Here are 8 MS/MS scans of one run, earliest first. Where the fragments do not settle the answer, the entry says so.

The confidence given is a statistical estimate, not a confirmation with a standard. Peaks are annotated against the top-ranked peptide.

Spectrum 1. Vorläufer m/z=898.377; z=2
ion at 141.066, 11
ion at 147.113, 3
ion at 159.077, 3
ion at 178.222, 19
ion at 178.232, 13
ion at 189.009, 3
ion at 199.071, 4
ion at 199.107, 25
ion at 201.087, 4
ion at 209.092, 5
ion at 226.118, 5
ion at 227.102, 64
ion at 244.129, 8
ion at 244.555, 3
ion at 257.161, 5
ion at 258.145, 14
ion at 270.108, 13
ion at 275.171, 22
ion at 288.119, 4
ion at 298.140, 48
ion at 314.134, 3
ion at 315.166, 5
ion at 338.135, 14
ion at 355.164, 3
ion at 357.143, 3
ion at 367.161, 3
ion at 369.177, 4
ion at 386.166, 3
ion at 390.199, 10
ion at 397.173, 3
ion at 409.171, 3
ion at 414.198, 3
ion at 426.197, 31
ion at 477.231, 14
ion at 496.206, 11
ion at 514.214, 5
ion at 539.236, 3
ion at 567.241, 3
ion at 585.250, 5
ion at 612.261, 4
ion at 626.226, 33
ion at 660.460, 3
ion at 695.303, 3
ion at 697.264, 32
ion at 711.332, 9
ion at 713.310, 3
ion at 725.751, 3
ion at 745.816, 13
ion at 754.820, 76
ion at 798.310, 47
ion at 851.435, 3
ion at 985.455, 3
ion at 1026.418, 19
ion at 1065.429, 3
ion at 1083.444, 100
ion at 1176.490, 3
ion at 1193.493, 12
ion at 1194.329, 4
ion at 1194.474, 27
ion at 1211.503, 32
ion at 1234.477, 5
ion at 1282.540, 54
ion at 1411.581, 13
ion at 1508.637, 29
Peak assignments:
141.07 b2-H2O
147.11 y1
159.08 b2
199.11 EP-CO internal
201.09 EA internal
209.09 EP-H2O internal
227.10 EP internal
257.16 y2-H2O
258.15 y2-NH3
270.11 b3-H2O
275.17 y2
288.12 b3
298.14 PEA internal
314.13 SEP internal
367.16 b4-H2O
386.17 EAQG internal
390.20 y3
414.20 QGEV internal
426.20 PEAQ internal
477.23 y4
496.21 b5-H2O
514.21 b5
567.24 b6-H2O
585.25 b6
612.26 PEAQGE internal
626.23 y5
695.30 b7-H2O
697.26 y6
713.31 b7
745.82 y14-H2O^2+
754.82 y14^2+
798.31 y7
1026.42 y9
1065.43 y10-H2O
1083.44 y10
1193.49 y11-H2O
1194.47 y11-NH3
1211.50 y11
1282.54 y12
1411.58 y13
1508.64 y14
Proposed peptide: ASEPEAQGEVTAC[Methylthio]SDQK (prob. 99%)
Modified residues: methylthio (MMTS) blocking on C13

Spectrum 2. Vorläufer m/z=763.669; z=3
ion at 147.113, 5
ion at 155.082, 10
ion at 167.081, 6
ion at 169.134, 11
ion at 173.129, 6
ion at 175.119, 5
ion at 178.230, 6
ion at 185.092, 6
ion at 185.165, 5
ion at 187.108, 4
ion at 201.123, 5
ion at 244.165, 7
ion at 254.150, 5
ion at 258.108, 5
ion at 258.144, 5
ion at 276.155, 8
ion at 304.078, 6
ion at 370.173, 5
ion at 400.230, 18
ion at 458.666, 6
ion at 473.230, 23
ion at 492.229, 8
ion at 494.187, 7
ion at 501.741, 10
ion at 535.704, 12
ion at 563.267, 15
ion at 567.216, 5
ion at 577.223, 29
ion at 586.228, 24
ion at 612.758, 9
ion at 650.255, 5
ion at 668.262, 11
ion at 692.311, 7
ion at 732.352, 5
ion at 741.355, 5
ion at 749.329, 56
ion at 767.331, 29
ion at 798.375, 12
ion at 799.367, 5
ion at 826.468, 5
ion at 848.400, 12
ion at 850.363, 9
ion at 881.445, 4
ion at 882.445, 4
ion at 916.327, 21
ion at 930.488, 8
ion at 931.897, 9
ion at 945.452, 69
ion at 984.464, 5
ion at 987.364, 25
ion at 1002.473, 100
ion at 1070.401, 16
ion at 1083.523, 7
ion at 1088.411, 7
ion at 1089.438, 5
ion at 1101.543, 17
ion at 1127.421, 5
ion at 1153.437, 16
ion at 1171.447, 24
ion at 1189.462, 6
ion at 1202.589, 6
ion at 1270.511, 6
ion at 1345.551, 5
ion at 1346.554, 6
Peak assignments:
175.12 y1
400.23 y3
Proposed peptide: LGEQYSC[Methylthio]YGDGGKQELDPQR (prob. 60%); alternatively something unlisted (prob. 40%)
Probably mixed in: DAEHNTVC[Methylthio]ATTVGPVGEASEEK, 3+, precursor 764.00. Ions: y1 147.11, y2 276.16, y4 492.23, y5 563.27, b5 567.22, b6 668.26, y6 692.31, y7 749.33, b7 767.33, y8 848.40, b8 916.33, y9 945.45, b9 987.36, y10 1002.47, b10 1088.41, y11 1101.54, b11 1189.46, y12 1202.59, b13 1345.55

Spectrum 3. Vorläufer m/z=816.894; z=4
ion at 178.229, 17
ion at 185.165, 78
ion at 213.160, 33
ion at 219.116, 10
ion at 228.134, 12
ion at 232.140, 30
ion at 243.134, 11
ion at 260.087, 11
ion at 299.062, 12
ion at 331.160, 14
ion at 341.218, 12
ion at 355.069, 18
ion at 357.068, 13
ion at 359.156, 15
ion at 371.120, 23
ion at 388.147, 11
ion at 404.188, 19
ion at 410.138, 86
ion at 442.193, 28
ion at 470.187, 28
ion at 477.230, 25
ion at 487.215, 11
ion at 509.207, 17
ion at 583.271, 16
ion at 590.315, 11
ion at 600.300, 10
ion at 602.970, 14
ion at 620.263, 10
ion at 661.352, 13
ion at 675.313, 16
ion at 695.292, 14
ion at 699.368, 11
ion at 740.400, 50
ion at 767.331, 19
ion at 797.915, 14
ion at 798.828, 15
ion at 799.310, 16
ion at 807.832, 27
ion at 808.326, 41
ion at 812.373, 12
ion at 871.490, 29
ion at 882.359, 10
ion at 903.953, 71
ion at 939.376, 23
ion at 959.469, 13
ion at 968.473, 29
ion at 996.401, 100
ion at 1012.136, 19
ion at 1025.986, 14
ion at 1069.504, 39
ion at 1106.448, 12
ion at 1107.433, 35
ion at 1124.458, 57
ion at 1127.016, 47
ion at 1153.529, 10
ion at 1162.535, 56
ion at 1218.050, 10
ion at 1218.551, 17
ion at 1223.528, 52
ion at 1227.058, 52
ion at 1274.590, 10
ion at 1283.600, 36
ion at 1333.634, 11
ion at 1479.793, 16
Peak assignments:
185.17 a2
213.16 b2
228.13 VQ internal
243.13 LE internal
260.09 GSD internal
341.22 b3
359.16 GSDV internal
388.15 QGSD internal
477.23 y4
583.27 b6-NH3
590.32 y5
600.30 b6
602.97 y16^3+
661.35 y6
699.37 b7
740.40 y13^2+
797.92 y14^2+
871.49 y8
903.95 y16^2+
959.47 y17-H2O^2+
968.47 y17^2+
1025.99 y18^2+
1069.50 y19^2+
1127.02 y20^2+
1153.53 y21-H2O^2+
1162.54 y21^2+
1218.05 y22-H2O^2+
1218.55 y22-NH3^2+
1227.06 y22^2+
1274.59 y23-H2O^2+
1283.60 y23^2+
1479.79 y13
Proposed peptide: IVQGSDVLEADSDEPDDHRVSEPLAISNEK (prob. 99%)
Modified residues: none

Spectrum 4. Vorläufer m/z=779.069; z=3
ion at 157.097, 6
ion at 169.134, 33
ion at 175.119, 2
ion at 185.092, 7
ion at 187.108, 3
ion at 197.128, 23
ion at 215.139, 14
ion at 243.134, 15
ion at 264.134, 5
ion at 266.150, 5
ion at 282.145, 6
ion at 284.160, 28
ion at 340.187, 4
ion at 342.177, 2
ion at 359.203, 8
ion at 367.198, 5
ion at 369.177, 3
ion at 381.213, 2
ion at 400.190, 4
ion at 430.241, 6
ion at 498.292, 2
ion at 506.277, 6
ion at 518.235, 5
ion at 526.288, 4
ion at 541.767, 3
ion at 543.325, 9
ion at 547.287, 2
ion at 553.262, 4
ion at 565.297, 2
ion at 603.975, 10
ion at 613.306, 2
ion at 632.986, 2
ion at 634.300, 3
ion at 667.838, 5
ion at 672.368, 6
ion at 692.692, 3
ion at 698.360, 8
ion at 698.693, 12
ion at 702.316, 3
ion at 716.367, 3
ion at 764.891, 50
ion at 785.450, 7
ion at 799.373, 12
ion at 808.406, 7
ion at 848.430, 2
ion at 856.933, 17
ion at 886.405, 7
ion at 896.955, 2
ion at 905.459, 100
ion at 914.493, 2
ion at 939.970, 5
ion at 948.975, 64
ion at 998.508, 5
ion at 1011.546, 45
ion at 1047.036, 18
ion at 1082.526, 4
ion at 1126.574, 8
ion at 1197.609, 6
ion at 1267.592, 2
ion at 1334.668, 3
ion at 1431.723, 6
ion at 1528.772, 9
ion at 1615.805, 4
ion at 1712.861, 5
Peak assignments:
157.10 SP-CO internal
169.13 PV-CO internal
175.12 y1
185.09 SP internal
187.11 VS internal
197.13 PV internal
215.14 a2
243.13 b2
264.13 SPP-H2O internal
266.15 PVS-H2O internal
282.15 SPP internal
284.16 PVS internal
340.19 b3
342.18 y3-NH3
359.20 y3
369.18 SPPS internal
381.21 PVSP internal
430.24 y4
498.29 a5
506.28 y9^2+
518.24 PPHAD internal
526.29 b5
543.33 y5
565.30 PVSPPS internal
613.31 PPSPPH internal
667.84 y12^2+
672.37 y6
698.36 y20^3+
698.69 y20^3+ isotope
716.37 y13^2+
764.89 y14^2+
785.45 y7
808.41 y15^2+
856.93 y16^2+
905.46 y17^2+
914.49 y8
939.97 y18-H2O^2+
948.98 y18^2+
998.51 y19^2+
1011.55 y9
1047.04 y20^2+
1126.57 y10
1197.61 y11
1334.67 y12
1431.72 y13
1528.77 y14
1615.81 y15
1712.86 y16
Proposed peptide: LEPVSPPSPPHADPELELAPSR (prob. 99%)
Modified residues: none

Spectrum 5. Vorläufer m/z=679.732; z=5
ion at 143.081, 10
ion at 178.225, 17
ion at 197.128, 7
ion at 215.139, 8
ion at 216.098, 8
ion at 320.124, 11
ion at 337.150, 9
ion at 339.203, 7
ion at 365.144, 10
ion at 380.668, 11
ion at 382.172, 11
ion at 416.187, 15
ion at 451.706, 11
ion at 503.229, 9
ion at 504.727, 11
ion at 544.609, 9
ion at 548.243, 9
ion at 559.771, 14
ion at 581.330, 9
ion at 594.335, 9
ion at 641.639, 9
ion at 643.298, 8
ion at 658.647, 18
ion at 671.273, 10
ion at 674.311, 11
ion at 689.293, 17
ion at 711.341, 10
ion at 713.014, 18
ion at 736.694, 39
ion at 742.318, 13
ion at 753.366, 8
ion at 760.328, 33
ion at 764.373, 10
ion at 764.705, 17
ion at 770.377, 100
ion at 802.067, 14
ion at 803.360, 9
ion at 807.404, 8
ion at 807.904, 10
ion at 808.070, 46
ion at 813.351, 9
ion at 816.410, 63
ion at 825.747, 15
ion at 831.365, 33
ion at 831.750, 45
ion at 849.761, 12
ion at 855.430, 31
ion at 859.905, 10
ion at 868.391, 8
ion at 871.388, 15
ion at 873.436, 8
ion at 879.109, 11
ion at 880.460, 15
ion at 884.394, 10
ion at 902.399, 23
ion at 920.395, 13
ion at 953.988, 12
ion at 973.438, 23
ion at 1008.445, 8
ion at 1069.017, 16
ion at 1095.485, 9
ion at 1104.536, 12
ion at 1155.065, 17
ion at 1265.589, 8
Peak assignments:
143.08 AA internal
197.13 LT-H2O internal
215.14 LT internal
504.73 y8^2+
544.61 y15^3+
548.24 y9^2+
674.31 y12-NH3^2+
689.29 b8
711.34 y13^2+
713.01 y19^3+
736.69 y20^3+
742.32 b9-H2O
760.33 b9
770.38 y21^3+
807.40 y15-H2O^2+
807.90 y15-NH3^2+
808.07 y22^3+
813.35 b10-H2O
816.41 y15^2+
831.37 b10
831.75 y23^3+
855.43 y24^3+
871.39 y7
879.11 y25^3+
880.46 y16^2+
884.39 b11-H2O
902.40 b11
953.99 y17^2+
973.44 b12
1008.45 y8
1069.02 y19^2+
1095.49 y9
1104.54 y20^2+
1155.07 y21^2+
1265.59 y11
Proposed peptide: VGSMEGGAAAAALTADDFKPLGVGLSHSENHQEK (prob. 90%)
Modified residues: none

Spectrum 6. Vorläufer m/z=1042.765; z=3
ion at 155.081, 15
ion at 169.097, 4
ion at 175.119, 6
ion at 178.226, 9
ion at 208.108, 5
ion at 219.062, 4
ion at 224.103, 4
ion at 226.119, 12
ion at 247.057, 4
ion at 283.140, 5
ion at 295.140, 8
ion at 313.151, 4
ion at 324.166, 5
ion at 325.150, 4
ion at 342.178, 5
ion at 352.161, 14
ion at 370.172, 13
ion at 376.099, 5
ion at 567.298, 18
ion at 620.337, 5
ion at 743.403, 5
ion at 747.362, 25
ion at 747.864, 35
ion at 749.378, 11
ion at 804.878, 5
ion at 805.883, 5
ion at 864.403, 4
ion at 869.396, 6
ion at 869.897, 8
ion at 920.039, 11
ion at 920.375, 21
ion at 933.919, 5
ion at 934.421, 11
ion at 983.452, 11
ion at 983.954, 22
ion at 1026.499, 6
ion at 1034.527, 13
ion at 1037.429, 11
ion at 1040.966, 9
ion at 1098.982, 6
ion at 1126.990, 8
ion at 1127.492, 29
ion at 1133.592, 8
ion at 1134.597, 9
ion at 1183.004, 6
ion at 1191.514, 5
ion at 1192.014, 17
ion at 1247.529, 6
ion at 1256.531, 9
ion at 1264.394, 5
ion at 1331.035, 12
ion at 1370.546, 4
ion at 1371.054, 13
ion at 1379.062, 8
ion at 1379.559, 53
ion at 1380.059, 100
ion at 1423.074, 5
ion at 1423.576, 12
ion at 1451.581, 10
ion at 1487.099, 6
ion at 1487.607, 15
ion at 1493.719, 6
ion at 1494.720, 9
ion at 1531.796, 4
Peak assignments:
155.08 b2
175.12 y1
208.11 b3-H2O
226.12 b3
283.14 b4
313.15 PAGS internal
342.18 a5
352.16 b5-H2O
370.17 b5
376.10 PC[Methylthio]E internal
567.30 y10^2+
620.34 y6
747.36 y14^2+
747.86 y14^2+ isotope
749.38 y7
804.88 y15^2+
864.40 y8
869.40 y16^2+
869.90 y16^2+ isotope
933.92 y17^2+
934.42 y17^2+ isotope
983.45 y18^2+
983.95 y18^2+ isotope
1040.97 y19^2+
1126.99 y21^2+
1133.59 y10
1134.60 y10 isotope
1183.00 y22-NH3^2+
1191.51 y22^2+
1247.53 y23-NH3^2+
1370.55 y25-NH3^2+
1371.05 y25-NH3^2+ isotope
1379.06 y25^2+
1493.72 y14
1494.72 y14 isotope
Proposed peptide: GPAGSPC[Methylthio]EEGDDVEEDGTSDLRDEASSVTR (prob. 99%)
Modified residues: methylthio (MMTS) blocking on C7

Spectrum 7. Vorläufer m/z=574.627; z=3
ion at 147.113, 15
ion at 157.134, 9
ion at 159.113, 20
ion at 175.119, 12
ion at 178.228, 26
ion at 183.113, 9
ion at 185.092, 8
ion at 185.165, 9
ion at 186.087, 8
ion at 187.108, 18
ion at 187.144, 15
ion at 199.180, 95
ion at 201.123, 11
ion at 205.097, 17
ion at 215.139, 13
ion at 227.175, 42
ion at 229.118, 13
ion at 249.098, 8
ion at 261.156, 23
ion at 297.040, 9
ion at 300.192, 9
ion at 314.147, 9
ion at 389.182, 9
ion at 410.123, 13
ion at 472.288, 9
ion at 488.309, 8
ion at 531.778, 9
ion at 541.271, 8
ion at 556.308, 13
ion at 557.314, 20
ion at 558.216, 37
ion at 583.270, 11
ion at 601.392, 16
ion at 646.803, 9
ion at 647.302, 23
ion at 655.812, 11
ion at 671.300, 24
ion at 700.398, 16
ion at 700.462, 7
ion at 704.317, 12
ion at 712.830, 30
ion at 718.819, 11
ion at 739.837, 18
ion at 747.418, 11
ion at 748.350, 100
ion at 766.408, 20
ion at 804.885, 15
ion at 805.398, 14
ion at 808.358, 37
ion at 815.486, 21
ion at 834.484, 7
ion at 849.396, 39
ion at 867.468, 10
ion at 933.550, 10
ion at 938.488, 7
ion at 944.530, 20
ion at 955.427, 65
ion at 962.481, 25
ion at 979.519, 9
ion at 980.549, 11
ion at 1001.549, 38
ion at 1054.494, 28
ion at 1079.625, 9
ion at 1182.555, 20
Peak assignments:
175.12 y1
183.11 IS-H2O internal
186.09 AN internal
199.18 a2
201.12 IS internal
227.18 b2
314.15 ANQ internal
558.22 y4
583.27 y9-NH3^2+
646.80 y10-H2O^2+
647.30 y10-NH3^2+
655.81 y10^2+
671.30 y5
704.32 y11-NH3^2+
712.83 y11^2+
739.84 y12-NH3^2+
748.35 y12^2+
804.89 y13^2+
808.36 y6
955.43 y7
1054.49 y8
1182.56 y9
Proposed peptide: LLANQQVFHISC[Methylthio]FR (prob. 99%)
Modified residues: methylthio (MMTS) blocking on C12
Probably mixed in: SVIC[Methylthio]DISPLR, 2+, precursor 574.79. Ions: b2 187.11, b3 300.19, y4 472.29, y6 700.40, y7 849.40, y8 962.48

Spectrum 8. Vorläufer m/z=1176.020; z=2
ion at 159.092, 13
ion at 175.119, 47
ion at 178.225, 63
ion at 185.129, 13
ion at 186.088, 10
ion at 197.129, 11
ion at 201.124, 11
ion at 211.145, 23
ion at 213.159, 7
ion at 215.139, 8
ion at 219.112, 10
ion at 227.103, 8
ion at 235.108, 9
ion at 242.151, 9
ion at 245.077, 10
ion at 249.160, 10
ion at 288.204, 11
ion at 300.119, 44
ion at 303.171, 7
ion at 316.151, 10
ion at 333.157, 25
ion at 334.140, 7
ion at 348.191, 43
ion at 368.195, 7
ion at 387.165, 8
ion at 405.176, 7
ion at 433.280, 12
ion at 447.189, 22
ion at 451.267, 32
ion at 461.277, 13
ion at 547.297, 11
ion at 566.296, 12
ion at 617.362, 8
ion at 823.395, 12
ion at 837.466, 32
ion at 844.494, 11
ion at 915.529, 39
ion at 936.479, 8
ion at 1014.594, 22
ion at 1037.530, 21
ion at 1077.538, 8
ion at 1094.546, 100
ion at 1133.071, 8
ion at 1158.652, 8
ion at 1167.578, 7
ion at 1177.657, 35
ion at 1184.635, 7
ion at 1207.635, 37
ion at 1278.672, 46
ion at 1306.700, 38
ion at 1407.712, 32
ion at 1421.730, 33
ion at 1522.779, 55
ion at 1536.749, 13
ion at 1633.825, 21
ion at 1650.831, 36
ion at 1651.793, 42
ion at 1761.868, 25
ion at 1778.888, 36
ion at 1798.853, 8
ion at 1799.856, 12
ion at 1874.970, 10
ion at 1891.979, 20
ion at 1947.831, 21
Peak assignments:
175.12 y1
186.09 b2
242.15 AIG internal
288.20 y2
333.16 b3
387.17 b4-NH3
451.27 y3
566.30 y4
823.40 y6
936.48 y7
1037.53 y8
1094.55 y9
1207.64 y10
1278.67 y11
1407.71 y12
1536.75 y13
1651.79 y14
1798.85 y15
1799.86 y15 isotope
1947.83 y16
Proposed peptide: NAFAC[Methylthio]FDEEAIGTIQEDYLR (prob. 99%)
Modified residues: methylthio (MMTS) blocking on C5

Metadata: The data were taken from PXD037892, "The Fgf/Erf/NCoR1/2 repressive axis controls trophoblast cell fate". This sample is of Mus musculus origin. The study asks how Fgf/Erk signalling inhibition in mouse trophoblast stem cells turns the repressor Erf into a partner of the NCoR1/2 co-repressor complex to drive differentiation. Flag-tagged Erf or Tbl1x was pulled down from nuclear extracts of PD0325901-treated cells and interactors were identified by mass spectrometry. These two runs are Tbl1x-3xFlag pull-downs after PD treatment. The sample: strain: TSGFP trophoblast stem cell line; material: trophoblast stem cells; genotype: Tbl1x-3xFlag overexpression; treatment: PD0325901; dose: 3 µM; extract: anti-FLAG co-immunoprecipitation of nuclear extract, on-bead digest; method: Orbitrap Fusion Lumos. Peptides were produced with trypsin as the protease. Precursors were fragmented using HCD.